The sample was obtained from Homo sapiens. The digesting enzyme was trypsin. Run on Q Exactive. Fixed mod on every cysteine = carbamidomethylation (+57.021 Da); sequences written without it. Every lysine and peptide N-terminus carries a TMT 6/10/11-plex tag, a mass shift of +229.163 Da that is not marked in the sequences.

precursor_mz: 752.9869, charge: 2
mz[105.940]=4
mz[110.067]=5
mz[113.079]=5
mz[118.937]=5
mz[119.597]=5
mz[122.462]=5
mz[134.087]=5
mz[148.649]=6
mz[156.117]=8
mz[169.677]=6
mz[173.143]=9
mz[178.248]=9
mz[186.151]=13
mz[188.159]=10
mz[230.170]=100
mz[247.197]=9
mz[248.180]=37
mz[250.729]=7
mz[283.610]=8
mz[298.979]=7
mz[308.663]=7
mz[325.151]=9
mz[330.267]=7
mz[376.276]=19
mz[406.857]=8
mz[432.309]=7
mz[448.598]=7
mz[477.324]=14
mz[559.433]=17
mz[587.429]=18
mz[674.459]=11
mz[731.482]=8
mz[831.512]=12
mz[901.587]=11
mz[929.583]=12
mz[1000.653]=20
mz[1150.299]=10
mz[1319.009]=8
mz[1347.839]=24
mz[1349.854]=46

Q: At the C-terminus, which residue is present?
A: Lysine, written K.

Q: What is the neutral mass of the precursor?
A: Evaluating 2 × (m/z − 1.00728) gives 1503.959 Da.

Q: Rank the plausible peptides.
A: {"KSGPTVTK": 0.98}

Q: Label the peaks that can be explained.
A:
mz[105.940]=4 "n/a"
mz[110.067]=5 "n/a"
mz[113.079]=5 "n/a"
mz[118.937]=5 "n/a"
mz[119.597]=5 "n/a"
mz[122.462]=5 "n/a"
mz[134.087]=5 "n/a"
mz[148.649]=6 "n/a"
mz[156.117]=8 "n/a"
mz[169.677]=6 "n/a"
mz[173.143]=9 "n/a"
mz[178.248]=9 "n/a"
mz[186.151]=13 "n/a"
mz[188.159]=10 "n/a"
mz[230.170]=100 "whole tag"
mz[247.197]=9 "n/a"
mz[248.180]=37 "n/a"
mz[250.729]=7 "n/a"
mz[283.610]=8 "n/a"
mz[298.979]=7 "n/a"
mz[308.663]=7 "n/a"
mz[325.151]=9 "n/a"
mz[330.267]=7 "n/a"
mz[376.276]=19 "y1"
mz[406.857]=8 "n/a"
mz[432.309]=7 "n/a"
mz[448.598]=7 "n/a"
mz[477.324]=14 "y2"
mz[559.433]=17 "a1"
mz[587.429]=18 "b1"
mz[674.459]=11 "b2"
mz[731.482]=8 "b3"
mz[831.512]=12 "y6"
mz[901.587]=11 "a5"
mz[929.583]=12 "b5"
mz[1000.653]=20 "n/a"
mz[1150.299]=10 "n/a"
mz[1319.009]=8 "n/a"
mz[1347.839]=24 "n/a"
mz[1349.854]=46 "n/a"

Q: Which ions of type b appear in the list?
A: b1, b2, b3 and b5.